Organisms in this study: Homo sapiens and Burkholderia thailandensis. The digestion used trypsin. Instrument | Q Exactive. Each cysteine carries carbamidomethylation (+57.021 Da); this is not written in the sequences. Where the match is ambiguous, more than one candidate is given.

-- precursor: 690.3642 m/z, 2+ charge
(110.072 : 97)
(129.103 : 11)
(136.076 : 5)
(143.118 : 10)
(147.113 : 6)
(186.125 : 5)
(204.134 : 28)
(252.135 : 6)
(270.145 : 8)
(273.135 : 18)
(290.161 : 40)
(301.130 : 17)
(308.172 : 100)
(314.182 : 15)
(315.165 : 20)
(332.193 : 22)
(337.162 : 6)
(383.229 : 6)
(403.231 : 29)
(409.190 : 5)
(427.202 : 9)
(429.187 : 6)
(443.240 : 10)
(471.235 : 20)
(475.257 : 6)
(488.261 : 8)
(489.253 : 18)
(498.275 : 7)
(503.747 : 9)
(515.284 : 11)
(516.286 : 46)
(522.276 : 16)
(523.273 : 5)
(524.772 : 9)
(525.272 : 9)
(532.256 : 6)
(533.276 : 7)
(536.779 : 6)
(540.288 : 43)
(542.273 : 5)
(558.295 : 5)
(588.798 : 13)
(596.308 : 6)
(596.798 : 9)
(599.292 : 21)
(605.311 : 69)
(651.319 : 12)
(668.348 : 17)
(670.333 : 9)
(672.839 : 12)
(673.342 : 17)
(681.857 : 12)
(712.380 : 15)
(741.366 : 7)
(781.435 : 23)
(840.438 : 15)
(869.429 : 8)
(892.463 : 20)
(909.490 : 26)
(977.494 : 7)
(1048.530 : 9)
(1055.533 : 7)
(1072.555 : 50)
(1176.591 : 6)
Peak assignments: imm. H (110.072) | y1-H2O (129.103) | imm. Y (136.076) | a2 (143.118) | y1 (147.113) | y2-H2O (186.125) | y2 (204.134) | internal HY-CO (273.135) | b3-H2O (290.161) | internal HY (301.130) | b3 (308.172) | y3-H2O (314.182) | y3-NH3 (315.165) | y3 (332.193) | internal QHA (337.162) | y4 (403.231) | internal HYQ (429.187) | a4 (443.240) | b4 (471.235) | b8++ (489.253) | b9++ (524.772) | b9++ iso1 (525.272) | internal YQIQ (533.276) | y9++ (536.779) | y5 (540.288) | internal LHYQ (542.273) | b10++ (588.798) | y10-NH3++ (596.798) | b5 (599.292) | y10++ (605.311) | y6-NH3 (651.319) | y6 (668.348) | precursor-NH3++ (681.857) | b6 (712.380) | y7 (781.435) | b7 (840.438) | y8-NH3 (892.463) | y8 (909.490) | b8 (977.494) | b9 (1048.530) | y9-NH3 (1055.533) | y9 (1072.555) | b10 (1176.591)
Ranked matches:
#1 GLHYQIQHAQGK, 0.99
Molecular formula: C61H94N20O17; Calculated mass: 1378.7106 Da; Precursor mass error: +2.4 ppm; Share of listed intensity explained: 81%; Bonds covered: 10 of 11; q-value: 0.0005; Neutral mass: 1378.714 Da